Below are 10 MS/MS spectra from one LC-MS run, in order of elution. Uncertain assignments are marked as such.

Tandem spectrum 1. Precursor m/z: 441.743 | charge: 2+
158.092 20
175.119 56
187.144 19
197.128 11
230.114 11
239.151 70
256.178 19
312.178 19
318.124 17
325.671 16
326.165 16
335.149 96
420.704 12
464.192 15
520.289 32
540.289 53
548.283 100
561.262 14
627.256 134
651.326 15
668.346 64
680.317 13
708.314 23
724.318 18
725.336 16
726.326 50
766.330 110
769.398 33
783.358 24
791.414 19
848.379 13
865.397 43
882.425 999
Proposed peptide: LTQVEHR
Certainty: strong
Theoretical neutral mass: 881.4719 Da | Order taken from the database: V4-E5
Annotation: y1 at 175.119; y2 at 312.178; y4 at 540.289; y5 at 668.346; y6 at 769.398; y1-NH3 at 158.092; y5-NH3 at 651.326; y5-H2O^2 at 325.671; b2-H2O at 197.128; a2 at 187.144

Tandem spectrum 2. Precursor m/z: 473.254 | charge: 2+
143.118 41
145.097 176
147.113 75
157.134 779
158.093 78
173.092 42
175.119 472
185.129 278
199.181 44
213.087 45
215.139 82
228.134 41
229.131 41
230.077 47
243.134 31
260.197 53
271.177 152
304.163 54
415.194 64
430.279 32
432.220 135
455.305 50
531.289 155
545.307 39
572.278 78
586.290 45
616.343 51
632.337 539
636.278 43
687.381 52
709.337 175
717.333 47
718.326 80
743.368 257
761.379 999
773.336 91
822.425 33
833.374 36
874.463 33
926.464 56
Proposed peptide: ALETVQER
Certainty: very strong
Theoretical neutral mass: 944.4927 Da | Order taken from the database: none
Annotation: y1 at 175.119; y2 at 304.163; y3 at 432.220; y4 at 531.289; y5 at 632.337; y6 at 761.379; y7 at 874.463; b2 at 185.129; y1-NH3 at 158.093; y3-NH3 at 415.194; y6-H2O at 743.368; a2 at 157.134; int. LE-CO at 215.139; int. VQ at 228.134; int. LE at 243.134

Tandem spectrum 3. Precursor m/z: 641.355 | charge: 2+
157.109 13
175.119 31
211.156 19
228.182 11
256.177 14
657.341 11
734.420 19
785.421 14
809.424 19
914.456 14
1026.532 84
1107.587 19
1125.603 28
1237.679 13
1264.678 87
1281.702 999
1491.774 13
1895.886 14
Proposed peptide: RVPGSPTNLANR
Certainty: strong
Theoretical neutral mass: 1280.6949 Da | Order taken from the database: P3-S5, P6-N8, L9-N11
Annotation: y1 at 175.119; y7 at 785.421; y10 at 1026.532; y11 at 1125.603; b2 at 256.177; b8 at 809.424; b11 at 1107.587; y1-H2O at 157.109; a2 at 228.182; precursor at 1281.702

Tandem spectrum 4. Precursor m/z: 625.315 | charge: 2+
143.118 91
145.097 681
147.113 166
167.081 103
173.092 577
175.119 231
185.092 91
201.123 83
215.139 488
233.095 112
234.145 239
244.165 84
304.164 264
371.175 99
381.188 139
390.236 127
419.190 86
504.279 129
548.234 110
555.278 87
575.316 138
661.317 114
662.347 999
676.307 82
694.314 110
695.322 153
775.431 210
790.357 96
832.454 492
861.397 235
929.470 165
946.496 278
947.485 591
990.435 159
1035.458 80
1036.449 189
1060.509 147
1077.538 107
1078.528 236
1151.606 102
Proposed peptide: TAMNGISANGVSK
Certainty: very strong
Theoretical neutral mass: 1248.6132 Da | Order taken from the database: T1-A2, G10-V11
Annotation: y1 at 147.113; y2 at 234.145; y4 at 390.236; y5 at 504.279; y6 at 575.316; y7 at 662.347; y8 at 775.431; y9 at 832.454; y10 at 946.496; y11 at 1077.538; b2 at 173.092; y10-NH3 at 929.470; y11-NH3 at 1060.509; a2 at 145.097; int. IS at 201.123

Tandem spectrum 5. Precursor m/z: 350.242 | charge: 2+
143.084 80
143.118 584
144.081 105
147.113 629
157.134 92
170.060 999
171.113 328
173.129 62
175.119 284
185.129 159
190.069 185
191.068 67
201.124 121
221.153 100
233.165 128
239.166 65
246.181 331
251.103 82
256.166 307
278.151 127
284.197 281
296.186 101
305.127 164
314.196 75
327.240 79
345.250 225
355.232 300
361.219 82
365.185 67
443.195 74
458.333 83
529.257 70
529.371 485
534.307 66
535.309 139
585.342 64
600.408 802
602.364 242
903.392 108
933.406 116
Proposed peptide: VAAIVVK
Certainty: very strong
Theoretical neutral mass: 698.4691 Da | Order taken from the database: none
Annotation: y1 at 147.113; y2 at 246.181; y3 at 345.250; y4 at 458.333; y5 at 529.371; y6 at 600.408; b2 at 171.113; b4 at 355.232; y3-H2O at 327.240; a2 at 143.118; int. AI-CO at 157.134; int. AI at 185.129; int. AAI at 256.166; int. AIV at 284.197

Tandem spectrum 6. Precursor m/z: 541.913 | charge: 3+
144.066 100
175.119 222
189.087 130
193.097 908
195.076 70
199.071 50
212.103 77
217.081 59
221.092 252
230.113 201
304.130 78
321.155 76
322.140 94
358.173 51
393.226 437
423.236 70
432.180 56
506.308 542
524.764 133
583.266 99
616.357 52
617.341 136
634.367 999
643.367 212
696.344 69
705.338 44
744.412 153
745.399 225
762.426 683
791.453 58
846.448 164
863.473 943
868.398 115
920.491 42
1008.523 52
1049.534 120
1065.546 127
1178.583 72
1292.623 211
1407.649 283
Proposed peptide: DTDNEEEIREAFR
Certainty: very strong
Theoretical neutral mass: 1622.7172 Da | Order taken from the database: D1-T2, I8-E10, A11-F12
Annotation: y1 at 175.119; y3 at 393.226; y6 at 791.453; y7 at 920.491; y8 at 1049.534; y9 at 1178.583; y10 at 1292.623; y11 at 1407.649; b2 at 217.081; b2-H2O at 199.071; a2 at 189.087
Another precursor seems to contribute: GYTQQLAFR/2 at m/z 542.28, with b2 at 221.092; b3 at 322.140; y4 at 506.308; y5 at 634.367; y6 at 762.426; y7 at 863.473

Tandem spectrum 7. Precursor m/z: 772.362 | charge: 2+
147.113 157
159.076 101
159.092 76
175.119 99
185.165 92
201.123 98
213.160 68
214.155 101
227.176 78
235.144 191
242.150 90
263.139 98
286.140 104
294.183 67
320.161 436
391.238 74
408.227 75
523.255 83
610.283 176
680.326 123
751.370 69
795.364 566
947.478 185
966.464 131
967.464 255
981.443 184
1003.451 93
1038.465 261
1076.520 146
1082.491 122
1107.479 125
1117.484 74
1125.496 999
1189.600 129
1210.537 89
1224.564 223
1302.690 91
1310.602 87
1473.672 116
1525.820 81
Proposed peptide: VGYVSGWGQSDNFK
Certainty: very strong
Theoretical neutral mass: 1542.7103 Da | Order taken from the database: V1-Y3, G8-Q9
Annotation: y1 at 147.113; y2 at 294.183; y3 at 408.227; y4 at 523.255; y5 at 610.283; y7 at 795.364; y8 at 981.443; y9 at 1038.465; y10 at 1125.496; y11 at 1224.564; b3 at 320.161; y10-H2O at 1107.479; int. YV-CO at 235.144; int. YV at 263.139; imm. W at 159.092
Another precursor seems to contribute: QLLLESQSQLDAAK/2 at m/z 772.42, with b2 at 242.150; y9 at 947.478; y10 at 1076.520; y11 at 1189.600; y12 at 1302.690

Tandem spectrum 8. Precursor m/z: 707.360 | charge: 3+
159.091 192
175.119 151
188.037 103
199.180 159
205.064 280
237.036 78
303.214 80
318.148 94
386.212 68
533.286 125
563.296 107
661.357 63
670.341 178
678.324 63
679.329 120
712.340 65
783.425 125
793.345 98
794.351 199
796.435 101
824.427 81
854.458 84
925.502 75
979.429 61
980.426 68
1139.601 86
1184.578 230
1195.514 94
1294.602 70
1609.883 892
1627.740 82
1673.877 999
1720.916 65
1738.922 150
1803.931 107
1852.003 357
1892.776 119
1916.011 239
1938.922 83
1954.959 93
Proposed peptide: GM[Oxidation]LEPVQRPDVVLM[Oxidation]GAGYR
Certainty: weak
Annotation: y1 at 175.119; y15 at 1673.877; y17 at 1916.011; b2 at 205.064; b3 at 318.148; y15-CH4SO at 1609.883; y16-CH4SO at 1738.922; y17-CH4SO at 1852.003

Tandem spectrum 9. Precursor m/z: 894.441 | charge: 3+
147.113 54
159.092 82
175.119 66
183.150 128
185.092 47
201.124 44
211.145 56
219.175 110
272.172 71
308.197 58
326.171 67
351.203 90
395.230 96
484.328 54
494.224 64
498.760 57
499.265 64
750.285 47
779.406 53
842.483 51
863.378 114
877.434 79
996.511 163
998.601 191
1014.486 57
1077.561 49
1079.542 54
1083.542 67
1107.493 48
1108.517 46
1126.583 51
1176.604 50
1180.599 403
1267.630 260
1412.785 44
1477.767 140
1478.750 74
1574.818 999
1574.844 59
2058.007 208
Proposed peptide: FC[Carbamidomethyl]QEQGIPFPPISPSPEEQLQPR
Certainty: strong
Theoretical neutral mass: 2680.2955 Da | Order taken from the database: F1-G6, P8-F9, P11-I12, P16-Q21
Annotation: y1 at 175.119; y2 at 272.172; y8 at 996.511; y8^2 at 498.760; y9 at 1083.542; y10 at 1180.599; y11 at 1267.630; y13 at 1477.767; y14 at 1574.818; b6 at 750.285; b7 at 863.378; b9 at 1107.493; y14-NH3^2 at 779.406; int. IP-CO at 183.150; int. SP at 185.092; int. IS at 201.124; int. IP at 211.145; int. PPI at 308.197; int. PPIS at 395.230; y8^2 M+1 at 499.265

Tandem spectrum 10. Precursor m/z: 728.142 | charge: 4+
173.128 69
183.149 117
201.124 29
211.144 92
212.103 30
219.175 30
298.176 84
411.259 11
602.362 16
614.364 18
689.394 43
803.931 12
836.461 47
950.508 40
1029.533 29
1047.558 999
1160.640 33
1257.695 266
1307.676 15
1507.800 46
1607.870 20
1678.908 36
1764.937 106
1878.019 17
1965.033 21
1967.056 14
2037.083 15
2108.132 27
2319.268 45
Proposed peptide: ATFSSVPLAASISAVSLEVAQPGPSNRPR
Certainty: weak
Annotation: y12 at 1307.676; y14 at 1507.800; y15^2 at 803.931; y17 at 1764.937; y18 at 1878.019; y19 at 1965.033; y11-H2O at 1160.640

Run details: The sample comes from Homo sapiens. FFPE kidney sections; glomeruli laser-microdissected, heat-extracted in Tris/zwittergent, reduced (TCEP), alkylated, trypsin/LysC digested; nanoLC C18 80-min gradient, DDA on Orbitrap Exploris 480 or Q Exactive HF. Sample details: material: laser-microdissected glomeruli (FFPE kidney biopsy); clinical group: dense deposit disease. The proteins had been digested by trypsin.